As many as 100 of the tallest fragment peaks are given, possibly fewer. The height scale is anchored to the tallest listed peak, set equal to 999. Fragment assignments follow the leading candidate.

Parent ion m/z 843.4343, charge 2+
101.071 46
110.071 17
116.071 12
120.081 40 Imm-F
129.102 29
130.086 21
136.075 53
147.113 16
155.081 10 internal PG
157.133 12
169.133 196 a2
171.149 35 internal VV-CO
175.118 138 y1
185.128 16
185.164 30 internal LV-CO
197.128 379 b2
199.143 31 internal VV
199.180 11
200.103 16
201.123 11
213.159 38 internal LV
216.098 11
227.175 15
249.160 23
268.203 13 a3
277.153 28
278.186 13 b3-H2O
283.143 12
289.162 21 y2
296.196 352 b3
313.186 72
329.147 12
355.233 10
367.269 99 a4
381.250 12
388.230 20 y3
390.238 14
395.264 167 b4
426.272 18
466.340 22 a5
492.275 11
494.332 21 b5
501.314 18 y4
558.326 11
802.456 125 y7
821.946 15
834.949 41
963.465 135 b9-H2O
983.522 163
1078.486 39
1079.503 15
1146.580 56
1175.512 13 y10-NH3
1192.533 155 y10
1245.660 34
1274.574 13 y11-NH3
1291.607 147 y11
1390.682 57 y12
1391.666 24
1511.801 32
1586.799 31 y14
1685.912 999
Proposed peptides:
1) VPVVVN(deam)DC(cam)PGFLVNR (very low)
Neutral mass: 1684.854 Da

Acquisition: Enzymatic digestion was performed using trypsin. The instrument used was Q Exactive. The software merged each recognised isotope cluster into one peak at charge 1.